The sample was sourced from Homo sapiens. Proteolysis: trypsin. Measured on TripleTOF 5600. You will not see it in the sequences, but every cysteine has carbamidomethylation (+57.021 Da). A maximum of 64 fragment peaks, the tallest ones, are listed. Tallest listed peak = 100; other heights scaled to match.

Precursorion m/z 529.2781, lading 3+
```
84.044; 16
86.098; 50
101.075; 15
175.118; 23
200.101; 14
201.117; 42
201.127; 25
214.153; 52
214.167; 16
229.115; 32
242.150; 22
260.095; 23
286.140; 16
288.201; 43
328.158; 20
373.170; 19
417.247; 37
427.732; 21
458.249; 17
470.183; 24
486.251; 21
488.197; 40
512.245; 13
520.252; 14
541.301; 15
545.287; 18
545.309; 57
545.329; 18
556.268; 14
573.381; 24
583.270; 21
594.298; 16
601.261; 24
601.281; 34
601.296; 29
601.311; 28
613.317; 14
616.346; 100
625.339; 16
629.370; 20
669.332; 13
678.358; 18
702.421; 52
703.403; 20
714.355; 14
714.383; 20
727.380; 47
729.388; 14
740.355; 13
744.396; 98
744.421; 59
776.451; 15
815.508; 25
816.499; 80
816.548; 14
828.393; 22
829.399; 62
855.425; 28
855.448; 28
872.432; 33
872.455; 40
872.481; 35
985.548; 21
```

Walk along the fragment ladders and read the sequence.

Given a precursor m/z of 529.2781 and a charge of 3+, the neutral mass equals 1584.812 Da.

The y series is read from the C-terminus and starts from water plus a proton (19.018):
y1 175.118: +156.100 = R
y2 288.201: +113.083 = L/I
y3 417.247: +129.046 = E
y4 545.309: +128.062 = Q
y5 616.346: +71.037 = A
y6 744.396: +128.050 = Q
y7 872.455: +128.059 = Q
y8 985.548: +113.093 = L/I
Taking the last y ion from MH+ leaves 600.27 = a gap that this step does not resolve

b series (read from the N-terminus; start 1.007, a proton):
b2 229.115: +228.108 = possibly D + L/I, or E + V, or M + P (order not shown)
b4 373.170: +144.055 = possibly G + S (order not shown)
b5 488.197: +115.027 = D
b6 601.281: +113.084 = L/I
b7 714.355: +113.074 = L/I

Putting the steps together: (228.108 Da)(144.055 Da)DLLQQAQELR. This is not a full sequence. I and L are not distinguished.

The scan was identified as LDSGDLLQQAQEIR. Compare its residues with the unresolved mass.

LD accounts for the 228.108 gap (calc. 228.111).
SG accounts for the 144.055 gap (calc. 144.053).
The whole peptide comes to 1584.811 Da, against 1584.812 measured.

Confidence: 99%
Ions assigned:
175.12 → y(1)
288.20 → y(2)
417.25 → y(3)
545.31 → y(4)
616.35 → y(5)
744.40 → y(6)
872.46 → y(7)
985.55 → y(8)
229.12 → b(2)
373.17 → b(4)
488.20 → b(5)
601.28 → b(6)
714.36 → b(7)
727.38 → y(6)-NH3
855.43 → y(7)-NH3
427.73 → y(7)-H2O(2+)
541.30 → y(9)-NH3(2+)
470.18 → b(5)-H2O
583.27 → b(6)-H2O
201.13 → a(2)
200.10 → internal-QA
214.15 → internal-LQ-CO
242.15 → internal-LQ
286.14 → internal-GDL
328.16 → internal-QQA
84.04 → imm E-H2O
86.10 → imm L/I